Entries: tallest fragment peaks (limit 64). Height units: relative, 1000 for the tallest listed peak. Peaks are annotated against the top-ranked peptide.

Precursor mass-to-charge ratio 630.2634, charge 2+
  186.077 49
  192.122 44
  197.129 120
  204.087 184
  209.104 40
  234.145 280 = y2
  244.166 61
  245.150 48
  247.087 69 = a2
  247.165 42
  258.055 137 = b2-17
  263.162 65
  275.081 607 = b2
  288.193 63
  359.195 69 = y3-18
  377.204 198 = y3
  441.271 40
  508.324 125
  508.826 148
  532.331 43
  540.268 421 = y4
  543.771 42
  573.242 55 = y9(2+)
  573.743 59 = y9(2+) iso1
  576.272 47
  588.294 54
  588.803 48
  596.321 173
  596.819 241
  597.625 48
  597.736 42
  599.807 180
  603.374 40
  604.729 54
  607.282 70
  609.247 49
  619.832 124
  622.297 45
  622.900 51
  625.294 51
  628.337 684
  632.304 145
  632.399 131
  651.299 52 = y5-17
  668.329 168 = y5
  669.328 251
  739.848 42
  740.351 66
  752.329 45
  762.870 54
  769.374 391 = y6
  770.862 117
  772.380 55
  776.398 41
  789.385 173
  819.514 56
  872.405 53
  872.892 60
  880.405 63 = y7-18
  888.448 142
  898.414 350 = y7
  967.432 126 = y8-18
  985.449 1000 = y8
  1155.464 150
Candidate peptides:
1) NC(+57.02)SETQYE(+14.02)SK, 90%
Modifications: carbamidomethylation on C2 and methylation on E8; Formula: C50H78N14O22S; Monoisotopic mass: 1258.5136 Da; Matched intensity: 46%; From protein: 14-3-3 protein gamma (YWHAG, P61981); Location: 111-120; Neutral mass: 1258.512 Da

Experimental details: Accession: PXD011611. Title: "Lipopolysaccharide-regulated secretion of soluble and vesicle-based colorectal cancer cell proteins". Sample source (organism): Homo sapiens. Conditions of this sample: health: colorectal cancer. Protease used: trypsin. For these measurements the instrument was Q Exactive and fragmentation was done by HCD.